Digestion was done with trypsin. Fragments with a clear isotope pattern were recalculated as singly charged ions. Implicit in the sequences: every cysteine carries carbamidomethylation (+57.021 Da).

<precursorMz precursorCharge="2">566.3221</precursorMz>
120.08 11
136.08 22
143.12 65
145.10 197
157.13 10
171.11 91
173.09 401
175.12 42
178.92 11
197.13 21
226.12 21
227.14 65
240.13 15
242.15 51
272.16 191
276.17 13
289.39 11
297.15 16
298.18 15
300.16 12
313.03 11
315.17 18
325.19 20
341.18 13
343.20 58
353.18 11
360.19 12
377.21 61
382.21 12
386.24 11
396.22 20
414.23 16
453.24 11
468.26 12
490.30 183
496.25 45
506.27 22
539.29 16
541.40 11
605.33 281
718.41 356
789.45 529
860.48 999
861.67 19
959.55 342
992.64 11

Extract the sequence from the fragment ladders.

The precursor's neutral mass is 1130.630 Da, given m/z 566.3221 and charge 2+.

The y series is read from the C-terminus and starts from water plus a proton (19.018):
y1 175.12: +156.10 = R
y2 276.17: +101.05 = T
y3 377.21: +101.04 = T
y4 490.30: +113.09 = L/I
y5 605.33: +115.03 = D
y6 718.41: +113.08 = L/I
y7 789.45: +71.04 = A
y8 860.48: +71.03 = A
y9 959.55: +99.07 = V
Remainder from the last y ion to MH+: 172.09 = tentatively A + T, order unknown

b series (read from the N-terminus; start 1.007, a proton):
b2 173.09: +172.08 = tentatively A + T, order unknown
b3 272.16: +99.07 = V
b4 343.20: +71.04 = A
b5 414.23: +71.03 = A

Reading, N- to C-terminus: <gap 172.08>VAALDLTTR (unresolved stretches are given as masses). Read L as L or I.

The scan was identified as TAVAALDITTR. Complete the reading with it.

172.08 = TA (calculated 172.085)
Whole peptide: calculated 1130.630 Da, measured 1130.630.

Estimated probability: 0.99
Peak annotations:
143.12: internal-AV-CO
145.10: a2
171.11: internal-AV
173.09: b2
175.12: y1
242.15: internal-AVA
272.16: b3
276.17: y2
300.16: internal-ALD
325.19: b4-H2O
343.20: b4
360.19: y3-NH3
377.21: y3
386.24: a5
396.22: b5-H2O
414.23: b5
490.30: y4
605.33: y5
718.41: y6
789.45: y7
860.48: y8
959.55: y9